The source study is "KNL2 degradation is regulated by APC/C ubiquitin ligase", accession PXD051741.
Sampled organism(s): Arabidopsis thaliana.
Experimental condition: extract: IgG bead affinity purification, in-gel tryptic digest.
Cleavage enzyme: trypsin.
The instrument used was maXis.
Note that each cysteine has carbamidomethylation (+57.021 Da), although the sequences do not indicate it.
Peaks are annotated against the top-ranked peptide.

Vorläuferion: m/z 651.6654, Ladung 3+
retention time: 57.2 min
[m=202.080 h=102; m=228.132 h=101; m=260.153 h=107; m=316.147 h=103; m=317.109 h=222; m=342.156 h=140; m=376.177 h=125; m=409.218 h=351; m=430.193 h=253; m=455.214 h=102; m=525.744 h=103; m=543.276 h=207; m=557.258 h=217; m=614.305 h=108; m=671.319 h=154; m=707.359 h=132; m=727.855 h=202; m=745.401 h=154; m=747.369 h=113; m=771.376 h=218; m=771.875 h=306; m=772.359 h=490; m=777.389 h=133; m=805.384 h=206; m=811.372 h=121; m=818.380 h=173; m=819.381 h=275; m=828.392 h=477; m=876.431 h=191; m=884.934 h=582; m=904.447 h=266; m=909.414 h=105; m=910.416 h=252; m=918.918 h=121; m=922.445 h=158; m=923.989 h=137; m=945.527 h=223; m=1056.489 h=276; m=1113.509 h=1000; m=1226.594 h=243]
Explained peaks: y3 +YAR (409.218); y5 +FD (671.319); y6 +T (772.359); y7 +H (909.414); y7^2+ (455.214); y8 +F (1056.489); y9 +G (1113.509); y9^2+ (557.258); y10 +I (1226.594); y12^2+ +DL (727.855); y13^2+ +S (771.376); y14^2+ +N (828.392); y15^2+ +L (884.934); b6 (614.305); y14-H2O^2+ (819.381); y15-NH3^2+ (876.431); int NS (202.080); int LN (228.132); int SDL (316.147); int NSD (317.109); int GFH (342.156); int LNSD (430.193); y13^2+ iso1 (771.875)
Candidate peptides:
* ALLNSDLIGFHTFDYAR: confident, 99%
Modifications: none
Formula: C90H133N23O26
Precursor error: -2.5 ppm